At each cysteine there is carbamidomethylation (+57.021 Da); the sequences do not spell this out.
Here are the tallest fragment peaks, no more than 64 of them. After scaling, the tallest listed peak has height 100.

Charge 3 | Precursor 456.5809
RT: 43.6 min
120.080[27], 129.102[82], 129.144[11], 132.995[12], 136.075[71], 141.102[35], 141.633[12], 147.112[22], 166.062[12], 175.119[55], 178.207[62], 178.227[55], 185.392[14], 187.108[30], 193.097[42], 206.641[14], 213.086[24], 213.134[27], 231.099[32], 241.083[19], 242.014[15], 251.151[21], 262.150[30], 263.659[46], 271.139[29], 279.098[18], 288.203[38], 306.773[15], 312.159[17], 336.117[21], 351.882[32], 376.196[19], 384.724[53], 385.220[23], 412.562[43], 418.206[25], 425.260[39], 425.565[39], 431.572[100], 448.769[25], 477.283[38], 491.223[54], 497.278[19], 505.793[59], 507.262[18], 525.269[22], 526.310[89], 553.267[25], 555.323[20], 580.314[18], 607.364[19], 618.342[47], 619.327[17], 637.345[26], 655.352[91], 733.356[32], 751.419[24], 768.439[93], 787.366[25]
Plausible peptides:
- EEVK[GG]LETHIR (prob. 99%)
Precursor error: +0.3 ppm
Intensity explained: 36%
Bonds covered: 8 of 9
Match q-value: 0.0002
Species: Homo sapiens
Observed mass: 1366.721 Da
Order not fixed by the main ion series: none
Peak assignments: {"y1": 175.119, "y2": 288.203, "y3": 425.260, "y3++": 213.134, "y4": 526.310, "y4++": 263.659, "y5": 655.352, "y6": 768.439, "y6++": 384.724, "y7++": 505.793, "y8++": 555.323, "y5-H2O": 637.345, "y6-NH3": 751.419, "y7-NH3++": 497.278, "b2-H2O": 241.083, "a2": 231.099}

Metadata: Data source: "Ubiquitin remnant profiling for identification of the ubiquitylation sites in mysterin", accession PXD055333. In terms of species, the sample is from Homo sapiens. Experimental condition: strain: HEK293T; material: cells; extract: K-ε-GG ubiquitin remnant peptide enrichment. Enzymatic digestion was performed using trypsin. Spectra were recorded on Orbitrap Fusion Lumos using HCD fragmentation.